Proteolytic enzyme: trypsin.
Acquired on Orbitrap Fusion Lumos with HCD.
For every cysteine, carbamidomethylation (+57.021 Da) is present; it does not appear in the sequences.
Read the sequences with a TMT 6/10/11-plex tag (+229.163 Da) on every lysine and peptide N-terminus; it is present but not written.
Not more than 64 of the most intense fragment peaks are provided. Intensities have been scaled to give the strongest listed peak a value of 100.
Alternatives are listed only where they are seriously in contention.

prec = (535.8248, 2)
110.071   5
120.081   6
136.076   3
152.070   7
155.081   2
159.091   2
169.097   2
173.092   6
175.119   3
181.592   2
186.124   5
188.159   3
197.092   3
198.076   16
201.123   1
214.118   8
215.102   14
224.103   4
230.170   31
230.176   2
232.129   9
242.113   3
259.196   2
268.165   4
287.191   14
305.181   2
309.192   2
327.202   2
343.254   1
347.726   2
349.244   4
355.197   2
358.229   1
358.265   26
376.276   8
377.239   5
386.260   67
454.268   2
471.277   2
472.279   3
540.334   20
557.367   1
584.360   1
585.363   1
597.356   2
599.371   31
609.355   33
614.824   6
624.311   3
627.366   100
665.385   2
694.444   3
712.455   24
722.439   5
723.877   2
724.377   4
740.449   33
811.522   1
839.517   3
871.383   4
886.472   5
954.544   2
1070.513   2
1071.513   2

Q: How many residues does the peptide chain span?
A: Peptide length = 9 residues.

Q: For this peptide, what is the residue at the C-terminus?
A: V, valine.

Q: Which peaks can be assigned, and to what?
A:
int(PG)	155.081
int(SI)	201.123
y(2)-H2O	214.118
y(2)-NH3	215.102
int(PGS-H2O)	224.103
intact tag	230.170
y(2)	232.129
int(PGS)	242.113
a(1)	259.196
b(1)	287.191
int(IVN)	327.202
int(PGSI)	355.197
a(2)	358.265
b(2)	386.260
int(PGSIV)	454.268
b(4)	540.334
a(5)	599.371
b(5)-H2O	609.355
b(5)	627.366
a(6)	712.455
b(6)-H2O	722.439
b(6)	740.449
a(7)	811.522
b(7)	839.517

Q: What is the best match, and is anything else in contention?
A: {"GVPGSIVNV": "confident, 99%"}

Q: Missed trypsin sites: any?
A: None present.

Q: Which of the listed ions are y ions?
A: y2.

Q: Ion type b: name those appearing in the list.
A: b1, b2, b4, b5, b6 and b7.